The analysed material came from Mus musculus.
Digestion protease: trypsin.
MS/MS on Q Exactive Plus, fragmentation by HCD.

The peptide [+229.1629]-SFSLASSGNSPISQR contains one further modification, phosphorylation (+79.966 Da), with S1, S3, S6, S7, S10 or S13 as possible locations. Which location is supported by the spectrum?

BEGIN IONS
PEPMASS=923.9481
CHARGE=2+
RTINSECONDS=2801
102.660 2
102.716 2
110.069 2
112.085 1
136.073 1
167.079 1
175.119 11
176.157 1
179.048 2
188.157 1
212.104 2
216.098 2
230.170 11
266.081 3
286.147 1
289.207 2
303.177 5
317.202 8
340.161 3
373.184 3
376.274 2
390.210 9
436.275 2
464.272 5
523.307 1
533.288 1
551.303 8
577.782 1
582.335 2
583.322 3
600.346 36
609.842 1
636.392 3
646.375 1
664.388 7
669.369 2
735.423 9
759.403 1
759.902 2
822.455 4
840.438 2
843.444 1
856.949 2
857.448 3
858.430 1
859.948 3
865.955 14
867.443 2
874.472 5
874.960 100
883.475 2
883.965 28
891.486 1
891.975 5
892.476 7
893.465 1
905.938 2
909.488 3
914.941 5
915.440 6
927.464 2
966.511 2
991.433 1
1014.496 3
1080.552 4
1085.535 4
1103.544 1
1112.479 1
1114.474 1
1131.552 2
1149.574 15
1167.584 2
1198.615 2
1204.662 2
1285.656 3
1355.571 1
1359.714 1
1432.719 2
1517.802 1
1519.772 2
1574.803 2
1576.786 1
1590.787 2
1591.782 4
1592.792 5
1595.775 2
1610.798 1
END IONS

S10 is the site: [+229.1629]-SFSLASSGNS[+79.9663]PISQR. S10 fits b7 at 909.488, b8 at 966.511 and b9 at 1080.552; the alternative, S7, fails to. A modification at S10 accounts for y3 at 390.210 and y5 at 600.346, whereas one at S13 does not. The ion evidence from b6 at 822.455, b7 at 909.488 and b9 at 1080.552 matches a modified S10 and not a modification on S6.

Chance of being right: 99%
Labelled peaks: [(175.119, "y1"), (216.098, "int(SQ)"), (230.170, "tag ion"), (286.147, "y2-NH3"), (289.207, "a1"), (303.177, "y2"), (317.202, "b1"), (373.184, "y3-NH3"), (390.210, "y3"), (436.275, "a2"), (464.272, "b2"), (523.307, "a3"), (533.288, "b3-H2O"), (551.303, "b3"), (582.335, "y5-H2O"), (583.322, "y5-NH3"), (600.346, "y5"), (636.392, "a4"), (646.375, "b4-H2O"), (664.388, "b4"), (669.369, "y6-H3PO4"), (735.423, "b5"), (822.455, "b6"), (840.438, "y8-H3PO4"), (874.960, "prec-H3PO4^2"), (909.488, "b7"), (914.941, "prec-H2O^2"), (915.440, "prec-NH3^2"), (927.464, "y9-H3PO4"), (966.511, "b8"), (1014.496, "y10-H3PO4"), (1080.552, "b9"), (1085.535, "y11-H3PO4"), (1112.479, "y10"), (1149.574, "b10-H3PO4"), (1198.615, "y12-H3PO4"), (1285.656, "y13-H3PO4"), (1359.714, "b12-H3PO4"), (1432.719, "y14-H3PO4"), (1574.803, "b14-H3PO4")]